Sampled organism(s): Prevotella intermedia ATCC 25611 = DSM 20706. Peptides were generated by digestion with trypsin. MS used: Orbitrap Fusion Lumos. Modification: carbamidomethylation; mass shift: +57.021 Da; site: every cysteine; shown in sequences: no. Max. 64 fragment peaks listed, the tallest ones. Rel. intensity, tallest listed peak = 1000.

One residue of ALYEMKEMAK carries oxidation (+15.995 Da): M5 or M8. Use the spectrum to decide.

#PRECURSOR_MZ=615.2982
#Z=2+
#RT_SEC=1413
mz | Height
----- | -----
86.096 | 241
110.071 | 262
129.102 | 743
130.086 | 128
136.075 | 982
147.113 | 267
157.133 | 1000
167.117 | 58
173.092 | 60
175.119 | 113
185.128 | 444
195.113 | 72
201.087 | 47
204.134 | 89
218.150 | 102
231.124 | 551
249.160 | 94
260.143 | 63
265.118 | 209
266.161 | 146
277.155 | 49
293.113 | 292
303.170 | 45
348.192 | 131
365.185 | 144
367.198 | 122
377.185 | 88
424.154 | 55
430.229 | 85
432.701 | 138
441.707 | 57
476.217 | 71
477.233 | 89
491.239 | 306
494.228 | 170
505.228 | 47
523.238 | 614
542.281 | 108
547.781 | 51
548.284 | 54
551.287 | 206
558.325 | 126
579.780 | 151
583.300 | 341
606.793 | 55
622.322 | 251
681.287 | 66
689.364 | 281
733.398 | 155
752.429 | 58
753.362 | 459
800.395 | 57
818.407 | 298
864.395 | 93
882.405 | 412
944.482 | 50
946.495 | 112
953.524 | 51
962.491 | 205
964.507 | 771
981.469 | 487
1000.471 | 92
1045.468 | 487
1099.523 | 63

Looking at y(3) at 365.185, y(4) at 494.228 and y(5) at 622.322, the match is with M8, not with M5. Site assignment: M8 (ALYEMKEM[Oxidation]AK).

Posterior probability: 0.99
Assignments:
immonium L/I	86.096
y(1)-H2O	129.102
y(1)-NH3	130.086
immonium Y	136.075
y(1)	147.113
a(2)	157.133
b(2)-H2O	167.117
b(2)	185.128
y(2)	218.150
internal LY-CO	249.160
internal MK	260.143
internal YE-CO	265.118
internal LY	277.155
internal YE	293.113
b(3)	348.192
y(3)	365.185
y(6)++	377.185
internal YEM	424.154
y(4)-CH4SO	430.229
y(7)-H2O++	432.701
y(7)++	441.707
y(4)-H2O	476.217
b(4)	477.233
y(8)-CH4SO++	491.239
y(4)	494.228
y(8)++	523.238
y(9)-CH4SO++	547.781
y(9)-CH4SO++ isotope	548.284
y(5)-CH4SO	558.325
y(9)++	579.780
prec-CH4SO++	583.300
y(5)	622.322
y(6)-CH4SO	689.364
y(6)	753.362
y(7)-CH4SO	818.407
y(7)-H2O	864.395
y(7)	882.405
y(8)-CH4SO	981.469
y(8)	1045.468